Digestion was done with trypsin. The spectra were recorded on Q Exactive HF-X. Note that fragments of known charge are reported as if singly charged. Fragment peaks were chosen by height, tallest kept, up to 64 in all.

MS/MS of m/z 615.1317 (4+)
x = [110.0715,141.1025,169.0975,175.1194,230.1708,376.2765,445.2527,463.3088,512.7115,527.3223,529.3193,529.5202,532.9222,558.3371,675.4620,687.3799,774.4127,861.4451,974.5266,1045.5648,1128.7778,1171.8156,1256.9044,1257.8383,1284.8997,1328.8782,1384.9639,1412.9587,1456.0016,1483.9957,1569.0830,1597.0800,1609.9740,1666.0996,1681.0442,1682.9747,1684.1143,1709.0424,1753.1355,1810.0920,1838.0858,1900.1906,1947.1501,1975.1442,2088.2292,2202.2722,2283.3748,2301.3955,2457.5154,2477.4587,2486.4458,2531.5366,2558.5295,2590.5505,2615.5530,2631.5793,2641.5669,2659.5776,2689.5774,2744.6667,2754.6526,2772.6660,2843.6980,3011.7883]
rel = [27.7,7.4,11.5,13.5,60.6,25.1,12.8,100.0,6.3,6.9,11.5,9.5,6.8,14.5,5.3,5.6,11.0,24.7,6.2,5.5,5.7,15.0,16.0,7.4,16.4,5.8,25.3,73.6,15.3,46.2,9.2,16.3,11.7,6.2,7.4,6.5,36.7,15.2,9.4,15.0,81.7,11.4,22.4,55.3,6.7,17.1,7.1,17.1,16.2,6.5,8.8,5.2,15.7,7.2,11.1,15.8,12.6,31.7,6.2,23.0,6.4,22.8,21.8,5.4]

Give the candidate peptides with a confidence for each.
(+229.16)-VK(+229.16)K(+229.16)QLQALSSELAQAR
Estimated confidence: confident

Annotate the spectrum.
175.1194	y1 +R
445.2527	y4 +AQA
558.3371	y5 +L
687.3799	y6 +E
774.4127	y7 +S
861.4451	y8 +S
974.5266	y9 +L
1045.5648	y10 +A
1171.8156	b4
1284.8997	b5 +L
1412.9587	b6 +Q
1483.9957	b7 +A
1597.0800	b8 +L
1684.1143	b9 +S
1900.1906	b11 +SE
1666.0996	b9-H2O
1753.1355	b10-H2O
1256.9044	a5
1384.9639	a6
1456.0016	a7
1569.0830	a8
2457.5154	prec
230.1708	tag ion

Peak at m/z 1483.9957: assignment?
That peak, m/z 1483.9957, is b7: the first 7 residues (VKKQLQA), charge 1+.